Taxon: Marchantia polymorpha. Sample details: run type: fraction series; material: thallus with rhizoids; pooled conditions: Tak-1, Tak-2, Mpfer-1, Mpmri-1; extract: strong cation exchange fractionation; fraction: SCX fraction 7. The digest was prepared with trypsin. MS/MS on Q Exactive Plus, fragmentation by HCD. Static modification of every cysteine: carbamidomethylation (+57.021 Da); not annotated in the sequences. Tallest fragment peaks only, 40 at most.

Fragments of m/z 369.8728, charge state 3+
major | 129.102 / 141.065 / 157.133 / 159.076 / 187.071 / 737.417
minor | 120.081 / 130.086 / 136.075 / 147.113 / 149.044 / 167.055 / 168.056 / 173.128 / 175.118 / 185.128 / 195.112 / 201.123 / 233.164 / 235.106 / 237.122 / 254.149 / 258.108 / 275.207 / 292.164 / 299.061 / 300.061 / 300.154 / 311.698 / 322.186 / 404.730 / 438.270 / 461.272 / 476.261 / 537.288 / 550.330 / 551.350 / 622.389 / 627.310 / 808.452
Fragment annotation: y1 +K (147.113) | y2 +K (275.207) | y3 +Y (438.270) | y4 +L (551.350) | y5 +A (622.389) | y5++ (311.698) | y6 +D (737.417) | y7 +A (808.452) | y7++ (404.730) | y8++ +L (461.272) | b2 +DA (187.071) | b3 +L (300.154) | y1-H2O (129.102) | y1-NH3 (130.086) | a2 (159.076) | internal-AL-CO (157.133) | internal-AL (185.128) | internal-ADA (258.108) | internal-YK (292.164) | imm(Y) (136.075)
Potential peptides:
1. DALADALYKK (prob. 0.99)
Modified residues: none
Monoisotopic mass: 1106.5972 Da
Explained intensity: 71%
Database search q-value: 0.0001
From protein: tripeptidyl-peptidase II (AXG93_2415s1050, A0A176VXA7)
Protein's organism: Marchantia polymorpha
Measured neutral mass: 1106.597 Da